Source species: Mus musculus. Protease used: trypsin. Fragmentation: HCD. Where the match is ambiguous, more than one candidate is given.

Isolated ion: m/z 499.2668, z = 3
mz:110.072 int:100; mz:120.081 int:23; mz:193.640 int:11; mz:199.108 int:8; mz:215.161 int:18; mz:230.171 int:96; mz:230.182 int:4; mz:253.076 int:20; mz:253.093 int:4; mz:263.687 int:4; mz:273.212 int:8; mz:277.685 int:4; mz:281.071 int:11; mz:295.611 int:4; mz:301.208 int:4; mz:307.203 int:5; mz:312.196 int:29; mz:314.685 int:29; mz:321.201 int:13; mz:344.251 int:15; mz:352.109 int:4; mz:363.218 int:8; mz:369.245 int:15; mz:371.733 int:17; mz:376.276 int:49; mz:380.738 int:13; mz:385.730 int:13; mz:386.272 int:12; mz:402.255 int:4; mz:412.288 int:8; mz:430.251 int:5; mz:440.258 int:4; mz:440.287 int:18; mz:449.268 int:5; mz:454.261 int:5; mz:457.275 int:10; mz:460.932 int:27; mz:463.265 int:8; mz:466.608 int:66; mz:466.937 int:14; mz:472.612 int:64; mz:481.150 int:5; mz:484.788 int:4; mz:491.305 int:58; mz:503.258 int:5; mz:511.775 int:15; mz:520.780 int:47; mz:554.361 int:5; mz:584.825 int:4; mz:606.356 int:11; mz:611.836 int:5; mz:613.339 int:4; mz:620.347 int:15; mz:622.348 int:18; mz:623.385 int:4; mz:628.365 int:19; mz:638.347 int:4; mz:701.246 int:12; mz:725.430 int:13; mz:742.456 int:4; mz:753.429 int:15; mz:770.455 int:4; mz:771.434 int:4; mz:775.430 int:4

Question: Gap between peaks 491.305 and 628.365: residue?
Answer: Subtraction gives 137.060, which matches the residue mass of histidine (H) (137.059).

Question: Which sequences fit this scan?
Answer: (+229.16)-RAPS(+79.97)FHDK(+229.16)
Certainty: very high
Other candidates: none found

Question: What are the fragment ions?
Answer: 110.07 imm H, 120.08 imm F, 193.64 b1^2+, 230.17 whole tag, 253.09 internal-HD, 277.69 b3^2+, 312.20 b4-H3PO4^2+, 314.69 y3^2+, 376.28 y1, 385.73 b5-H3PO4^2+, 386.27 b1, 440.29 b2-NH3, 454.26 b6-H3PO4^2+, 466.61 parent-H3PO4^3+, 491.31 y2, 511.78 b7-H3PO4^2+, 554.36 b3, 623.39 b4-H3PO4, 628.37 y3, 770.46 b5-H3PO4, 775.43 y4

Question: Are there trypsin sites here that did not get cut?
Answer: The count is 1, after R1.